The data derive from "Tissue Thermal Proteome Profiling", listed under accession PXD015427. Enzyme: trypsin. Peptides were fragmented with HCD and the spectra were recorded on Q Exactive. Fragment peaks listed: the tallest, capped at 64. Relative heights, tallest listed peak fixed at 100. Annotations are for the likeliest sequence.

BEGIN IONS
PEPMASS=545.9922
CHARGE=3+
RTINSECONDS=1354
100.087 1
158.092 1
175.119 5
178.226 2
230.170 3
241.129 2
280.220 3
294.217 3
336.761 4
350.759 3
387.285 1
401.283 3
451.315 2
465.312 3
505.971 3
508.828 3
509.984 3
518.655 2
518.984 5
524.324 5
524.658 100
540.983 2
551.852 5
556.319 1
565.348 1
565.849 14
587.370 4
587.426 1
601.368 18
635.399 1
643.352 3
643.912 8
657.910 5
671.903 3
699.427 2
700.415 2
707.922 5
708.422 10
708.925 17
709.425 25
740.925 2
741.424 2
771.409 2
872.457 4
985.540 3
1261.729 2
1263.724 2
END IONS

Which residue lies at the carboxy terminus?
Arginine, i.e. R.

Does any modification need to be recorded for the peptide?
Modified: yes (a TMT 6/10/11-plex tag on the N-terminus, a TMT 6/10/11-plex tag on K1 and oxidation on M9).

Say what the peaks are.
175.12 [y1], 587.43 [b1], 294.22 [b1^2], 350.76 [b2^2], 401.28 [b3^2], 465.31 [b4^2], 508.83 [b5^2], 565.85 [b6^2], 601.37 [b7^2], 657.91 [b8^2], 158.09 [y1-17], 556.32 [y5-64], 643.35 [y6-64], 771.41 [y7-64], 872.46 [y8-64], 985.54 [y9-64], 524.66 [p-64^3], 230.17 [cleaved tag]

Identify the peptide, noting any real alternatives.
1. [+229.1629]-K[+229.1629]ITQSNAIM[+15.9949]R (99%)

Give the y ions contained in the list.
y1.

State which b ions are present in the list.
b1, b2, b3, b4, b5, b6, b7 and b8.

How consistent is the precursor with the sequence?
By calculation the m/z is 545.9921, which means an error of +0.3 ppm.